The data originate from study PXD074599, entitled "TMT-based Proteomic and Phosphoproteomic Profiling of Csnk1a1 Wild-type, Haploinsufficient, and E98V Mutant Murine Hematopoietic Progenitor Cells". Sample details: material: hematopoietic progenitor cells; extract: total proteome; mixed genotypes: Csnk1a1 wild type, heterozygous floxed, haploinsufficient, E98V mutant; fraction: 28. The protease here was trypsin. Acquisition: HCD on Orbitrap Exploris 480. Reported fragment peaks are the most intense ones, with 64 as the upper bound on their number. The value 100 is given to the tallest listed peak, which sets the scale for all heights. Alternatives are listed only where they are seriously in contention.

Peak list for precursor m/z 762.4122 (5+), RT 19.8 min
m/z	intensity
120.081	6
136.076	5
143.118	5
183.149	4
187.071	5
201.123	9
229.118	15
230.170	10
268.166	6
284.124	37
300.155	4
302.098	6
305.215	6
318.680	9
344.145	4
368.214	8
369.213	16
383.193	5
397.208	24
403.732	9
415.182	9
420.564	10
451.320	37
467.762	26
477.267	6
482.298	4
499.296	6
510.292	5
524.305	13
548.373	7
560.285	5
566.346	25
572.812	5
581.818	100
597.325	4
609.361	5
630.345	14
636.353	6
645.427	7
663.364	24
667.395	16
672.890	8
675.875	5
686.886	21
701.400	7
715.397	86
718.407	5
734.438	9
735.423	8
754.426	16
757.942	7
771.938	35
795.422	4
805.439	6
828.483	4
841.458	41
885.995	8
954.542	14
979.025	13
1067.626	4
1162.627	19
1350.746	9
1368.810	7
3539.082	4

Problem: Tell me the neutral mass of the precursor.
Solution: Subtract 1.00728 from the m/z and multiply the result by 5: 3807.025 Da.

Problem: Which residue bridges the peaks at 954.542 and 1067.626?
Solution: Between the peaks lies a gap of 113.084, matching leucine or isoleucine (L/I), for which the residue mass is 113.084.

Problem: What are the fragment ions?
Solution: 187.07 internal-DA, 201.12 internal-IS, 229.12 internal-LD, 268.17 internal-PLG, 284.12 internal-PAD, 300.16 internal-LDA, 302.10 internal-DAD, 305.22 cleaved tag, 318.68 b3^2+, 344.15 internal-DLD, 368.21 b4^2+, 383.19 internal-DPLG, 397.21 internal-PADI, 403.73 b5^2+, 415.18 internal-LDAD, 420.56 b9^3+, 451.32 y1, 467.76 b6^2+, 477.27 b11^3+, 499.30 b2, 510.29 internal-PADII, 524.31 b7^2+, 566.35 y2, 572.81 b8-H2O^2+, 581.82 b8^2+, 597.33 internal-PADIIS, 609.36 internal-PLGILD, 630.35 b9^2+, 636.35 b3, 667.40 y3, 675.88 y10^2+, 686.89 b10^2+, 715.40 b11^2+, 735.42 b4, 754.43 y4, 771.94 b12^2+, 828.48 b13^2+, 841.46 y5, 886.00 b14^2+, 954.54 y6, 979.03 b16^2+, 1067.63 y7, 1162.63 b8, 1350.75 y10

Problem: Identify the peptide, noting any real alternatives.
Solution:
1) (tmtpro)-GHHVAQLDPLGILDADLDSSVPADIISSTDK(tmtpro) 99%

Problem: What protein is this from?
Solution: 2-oxoglutarate dehydrogenase complex component E1 (Ogdh, Q60597), residues 141 to 171.

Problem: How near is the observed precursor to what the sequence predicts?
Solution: Calculated m/z 762.4110 implies an error of +1.5 ppm.